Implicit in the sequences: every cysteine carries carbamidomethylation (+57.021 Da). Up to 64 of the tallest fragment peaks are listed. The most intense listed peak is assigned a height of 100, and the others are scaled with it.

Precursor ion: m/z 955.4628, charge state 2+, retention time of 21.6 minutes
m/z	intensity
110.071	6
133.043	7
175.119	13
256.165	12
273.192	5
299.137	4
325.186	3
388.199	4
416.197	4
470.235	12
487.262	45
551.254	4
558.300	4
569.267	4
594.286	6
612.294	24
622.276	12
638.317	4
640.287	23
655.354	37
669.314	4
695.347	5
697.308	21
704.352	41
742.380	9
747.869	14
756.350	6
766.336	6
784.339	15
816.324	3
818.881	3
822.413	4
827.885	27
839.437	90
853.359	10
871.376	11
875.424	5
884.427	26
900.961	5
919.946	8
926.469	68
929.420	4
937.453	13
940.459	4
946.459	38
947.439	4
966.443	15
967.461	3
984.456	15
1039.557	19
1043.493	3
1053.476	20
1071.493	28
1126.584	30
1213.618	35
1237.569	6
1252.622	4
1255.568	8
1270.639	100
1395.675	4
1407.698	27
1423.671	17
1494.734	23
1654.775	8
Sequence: AALCSHGSSLSPSPAPSQR - confident, 99%
Mods: only the fixed ones
Molecular formula: C78H128N26O28S
Calculated monoisotopic mass: 1908.9112 Da
Precursor error: -0.1 ppm
Bond coverage: 16 of 18
Neutral mass: 1908.911 Da
Peaks accounted for: imm H = 110.071 | imm C(cam) = 133.043 | y1 = 175.119 | b3 = 256.165 | a4 = 388.199 | b4 = 416.197 | y4-NH3 = 470.235 | y4 = 487.262 | y5 = 558.300 | a6 = 612.294 | b6-H2O = 622.276 | b6 = 640.287 | y6 = 655.354 | a7 = 669.314 | y14-H2O++ = 695.347 | b7 = 697.308 | y14++ = 704.352 | y7 = 742.380 | y15++ = 747.869 | a8 = 756.350 | b8-H2O = 766.336 | b8 = 784.339 | y16-H2O++ = 818.881 | y8-NH3 = 822.413 | y16++ = 827.885 | y8 = 839.437 | b9-H2O = 853.359 | b9 = 871.376 | y17-H2O++ = 875.424 | y17++ = 884.427 | y18++ = 919.946 | y9 = 926.469 | parent-H2O++ = 946.459 | b10-H2O = 966.443 | b10 = 984.456 | y10 = 1039.557 | a11 = 1043.493 | b11-H2O = 1053.476 | b11 = 1071.493 | y11 = 1126.584 | y12 = 1213.618 | b13-H2O = 1237.569 | y13-H2O = 1252.622 | b13 = 1255.568 | y13 = 1270.639 | a15 = 1395.675 | y14 = 1407.698 | b15 = 1423.671 | y15 = 1494.734 | y16 = 1654.775

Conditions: The sample: run type: standard. How were the ions fragmented? By HCD. Source: synthetic peptides.